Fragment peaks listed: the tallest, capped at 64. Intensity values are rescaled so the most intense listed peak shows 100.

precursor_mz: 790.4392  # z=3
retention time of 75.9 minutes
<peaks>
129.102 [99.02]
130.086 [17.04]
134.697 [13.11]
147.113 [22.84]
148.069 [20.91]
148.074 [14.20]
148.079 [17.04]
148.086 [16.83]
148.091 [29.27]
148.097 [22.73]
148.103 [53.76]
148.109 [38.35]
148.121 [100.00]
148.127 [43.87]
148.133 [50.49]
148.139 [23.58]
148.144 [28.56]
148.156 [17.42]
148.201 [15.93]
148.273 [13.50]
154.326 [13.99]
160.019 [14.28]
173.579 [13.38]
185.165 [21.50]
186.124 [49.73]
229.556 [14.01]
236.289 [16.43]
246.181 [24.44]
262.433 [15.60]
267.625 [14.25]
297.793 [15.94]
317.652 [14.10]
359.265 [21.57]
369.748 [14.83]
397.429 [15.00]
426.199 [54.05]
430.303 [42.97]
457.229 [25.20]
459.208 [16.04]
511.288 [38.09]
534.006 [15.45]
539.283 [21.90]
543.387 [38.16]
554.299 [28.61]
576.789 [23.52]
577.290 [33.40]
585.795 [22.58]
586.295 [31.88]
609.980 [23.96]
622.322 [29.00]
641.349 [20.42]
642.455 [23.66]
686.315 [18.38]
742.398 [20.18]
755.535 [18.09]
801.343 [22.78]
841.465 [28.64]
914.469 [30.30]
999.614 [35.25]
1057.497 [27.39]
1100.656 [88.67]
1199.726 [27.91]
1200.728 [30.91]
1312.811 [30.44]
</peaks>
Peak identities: 129.102 y1-H2O+, 1100.656 y10+, 426.199 b4+, 430.303 y4+, 543.387 y5+, 511.288 a5+, 999.614 y9+, 577.290 b11-H2O++ isotope, 586.295 b11++ isotope, 1200.728 y11+ isotope, 1312.811 y12+, 622.322 b6-CH4SO+, 1199.726 y11+, 1057.497 b10+, 457.229 internal-DELV, 246.181 y2+, 642.455 y6+, 576.789 b11-H2O++, 147.113 y1+, 801.343 b7+, 585.795 b11++, 539.283 b5+, 359.265 y3+, 686.315 b6+, 755.535 y7+, 130.086 y1-NH3+, 459.208 internal-TDEL
Candidate: [Gln->pyro-Glu]-QAKDIM[Oxidation]DAGKLVTDELVIALVK
ID confidence: very high, 99%
Modifications: cyclisation to pyroglutamate on the N-terminus and oxidation on M6; Molecular formula: C105H181N25O34S; Monoisotopic mass: 2368.2923 Da; Precursor mass error: +1.4 ppm; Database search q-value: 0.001; Protein match: Adenylate kinase (adk, P69442); Observed mass: 2368.296 Da

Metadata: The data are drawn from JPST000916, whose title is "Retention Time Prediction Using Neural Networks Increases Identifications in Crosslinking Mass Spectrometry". Organism of origin: Escherichia coli. The sample: material: Fanconi anaemia monoubiquitin ligase complex; extract: SCX fractionation; fraction: SCX 17. The proteins were cleaved with trypsin. Acquired on Q Exactive.